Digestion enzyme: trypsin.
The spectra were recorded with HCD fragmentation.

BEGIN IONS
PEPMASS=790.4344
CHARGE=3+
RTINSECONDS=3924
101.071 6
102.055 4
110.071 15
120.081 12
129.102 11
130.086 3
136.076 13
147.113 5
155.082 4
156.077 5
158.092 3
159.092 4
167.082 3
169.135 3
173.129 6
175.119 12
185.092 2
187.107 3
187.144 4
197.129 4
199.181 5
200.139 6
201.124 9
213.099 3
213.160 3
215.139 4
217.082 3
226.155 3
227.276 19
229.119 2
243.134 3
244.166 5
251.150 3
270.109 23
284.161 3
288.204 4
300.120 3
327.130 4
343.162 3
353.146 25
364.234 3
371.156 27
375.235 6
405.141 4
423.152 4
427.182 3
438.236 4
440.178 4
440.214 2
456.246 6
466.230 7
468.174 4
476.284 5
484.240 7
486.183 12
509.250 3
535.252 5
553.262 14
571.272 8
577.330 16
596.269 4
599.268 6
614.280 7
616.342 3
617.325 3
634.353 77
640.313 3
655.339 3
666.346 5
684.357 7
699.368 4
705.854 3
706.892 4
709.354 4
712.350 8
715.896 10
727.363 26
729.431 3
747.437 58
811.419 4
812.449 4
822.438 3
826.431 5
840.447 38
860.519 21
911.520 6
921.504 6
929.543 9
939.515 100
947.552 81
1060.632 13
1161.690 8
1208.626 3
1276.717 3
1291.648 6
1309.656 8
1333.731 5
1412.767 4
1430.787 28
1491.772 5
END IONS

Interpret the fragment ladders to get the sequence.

The precursor, m/z 790.4344 with charge state 3+, has neutral mass 2368.281 Da.

y series, C-terminal residue first, counted from water plus a proton (19.018):
y1 175.119: +156.101 = R
y2 288.204: +113.085 = L/I
y3 375.235: +87.031 = S
y4 476.284: +101.049 = T
y5 577.330: +101.046 = T
y6 634.353: +57.023 = G
y7 747.437: +113.084 = L/I
y8 860.519: +113.082 = L/I
y9 947.552: +87.033 = S
y10 1060.632: +113.080 = L/I
y11 1161.690: +101.058 = T
y12 1276.717: +115.027 = D
y13 1333.731: +57.014 = G
y14 1430.787: +97.056 = P
Gap from the last y ion to MH+: 938.50 = a gap, left open

b ladder (N-terminus first), start = proton (1.007):
b2 226.155: +225.148 = a gap, perhaps K + P
b 614.280: +388.125 = a gap, left open
b 727.363: +113.083 = L/I
b 840.447: +113.084 = L/I
b 939.515: +99.068 = V
b 1208.626: +269.111 = a gap, left open
b 1309.656: +101.030 = T

Putting the steps together: [225.148][388.125]LLVPGDTLSLLGTTSLR. This is not a full sequence. Each L may be isoleucine.

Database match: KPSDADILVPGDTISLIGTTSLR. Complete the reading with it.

The gap of 225.148 is KP, calculated 225.148.
The gap of 388.125 is SDAD, calculated 388.123.
Whole peptide: calculated 2368.285 Da, measured 2368.281.

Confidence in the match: 99%
Peak labels:
ion	m/z
b9	939.515
y9	947.552
y6	634.353
y7	747.437
b8	840.447
y14	1430.787
internal-PSDA	371.156
b7	727.363
internal-PGD	270.109
y8	860.519
y5	577.330
y10	1060.632
y1	175.119
internal-PSDAD	486.183
y14++	715.896
y9-H2O	929.543
internal-IS	201.124
y11	1161.690
b13	1309.656
internal-PGDTIS	571.272
internal-PGDTI	484.240
b6	614.280
y3	375.235
b13-H2O	1291.648
a9	911.520
internal-PSDADI	599.268
b9-H2O	921.504
internal-IS-CO	173.129
y4	476.284
b15-H2O	1491.772
y13	1333.731
b7-H2O	709.354
a8	812.449
internal-TI-CO	187.144
a7	699.368
internal-VP	197.129
internal-PG	155.082
y2	288.204
y14-H2O++	706.892
internal-TI	215.139
y14-H2O	1412.767
b6-H2O	596.269
internal-DT	217.082
internal-LV	213.160
y12	1276.717
internal-PS-H2O	167.082
y6-H2O	616.342
b2	226.155
b8-H2O	822.438
internal-VP-CO	169.135
b13++	655.339
y7-H2O	729.431
b12	1208.626
internal-PSD	300.120
y1-NH3	158.092
y6-NH3	617.325
internal-DI	229.119
internal-PS	185.092